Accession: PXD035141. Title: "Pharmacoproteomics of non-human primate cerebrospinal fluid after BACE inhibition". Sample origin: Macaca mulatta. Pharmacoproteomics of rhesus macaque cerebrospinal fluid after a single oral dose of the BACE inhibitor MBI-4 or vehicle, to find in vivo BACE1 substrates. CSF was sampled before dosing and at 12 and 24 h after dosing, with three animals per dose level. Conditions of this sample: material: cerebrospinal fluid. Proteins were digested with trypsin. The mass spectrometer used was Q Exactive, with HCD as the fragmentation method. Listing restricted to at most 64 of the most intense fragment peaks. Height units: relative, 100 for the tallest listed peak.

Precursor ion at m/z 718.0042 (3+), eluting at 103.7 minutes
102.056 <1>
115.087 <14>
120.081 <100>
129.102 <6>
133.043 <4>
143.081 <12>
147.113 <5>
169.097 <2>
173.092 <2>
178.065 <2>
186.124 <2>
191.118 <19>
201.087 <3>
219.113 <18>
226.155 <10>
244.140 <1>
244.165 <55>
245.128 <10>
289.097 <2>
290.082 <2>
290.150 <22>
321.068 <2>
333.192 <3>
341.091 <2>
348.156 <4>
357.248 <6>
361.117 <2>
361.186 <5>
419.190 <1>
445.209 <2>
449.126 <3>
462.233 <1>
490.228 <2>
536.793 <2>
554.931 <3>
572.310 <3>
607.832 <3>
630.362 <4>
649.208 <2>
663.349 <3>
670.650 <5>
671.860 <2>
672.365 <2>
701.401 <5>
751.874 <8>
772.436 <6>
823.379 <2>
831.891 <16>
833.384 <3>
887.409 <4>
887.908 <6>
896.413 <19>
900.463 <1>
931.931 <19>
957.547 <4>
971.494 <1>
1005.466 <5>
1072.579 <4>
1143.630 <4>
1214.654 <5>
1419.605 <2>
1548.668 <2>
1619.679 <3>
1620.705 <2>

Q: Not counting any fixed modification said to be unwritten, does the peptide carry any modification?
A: Yes: carbamidomethylation on C6, carbamidomethylation on C7, carbamidomethylation on K12 and carbamidomethylation on C15.

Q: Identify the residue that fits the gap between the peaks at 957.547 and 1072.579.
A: Measured gap 115.032 versus residue mass 115.027: a match to aspartate (D).

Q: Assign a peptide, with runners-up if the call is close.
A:
* AAFAEC(cam)C(cam)QAADK(cam)AAC(cam)LLPK - 0.90

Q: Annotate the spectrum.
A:
120.081: F immonium
244.165: y2
290.150: b3
191.118: internal-AF-CO
931.931: y16^2
896.413: y15^2
219.113: internal-AF
831.891: y14^2
115.087: a2
143.081: b2
226.155: y2-H2O
751.874: y13^2
887.908: y15-H2O^2 isotope
357.248: y3
129.102: y1-H2O
772.436: y7
1214.654: y11
701.401: y6
1005.466: y17^2
147.113: y1
361.186: b4
670.650: y17^3
133.043: C(cam) immonium
887.409: y15-H2O^2
348.156: internal-FAE
1072.579: y9
630.362: y5
957.547: y8
607.832: y11^2
663.349: y12-NH3^2
449.126: internal-C(cam)C(cam)Q
201.087: internal-AE
572.310: y10^2
333.192: a4
536.793: y9^2
173.092: internal-AE-CO
289.097: internal-C(cam)Q
321.068: internal-C(cam)C(cam)
672.365: y12^2 isotope
361.117: internal-AEC(cam)
490.228: b5
823.379: y14-NH3^2
290.082: internal-EC(cam)
671.860: y12^2
419.190: internal-AFAE
102.056: E immonium
462.233: a5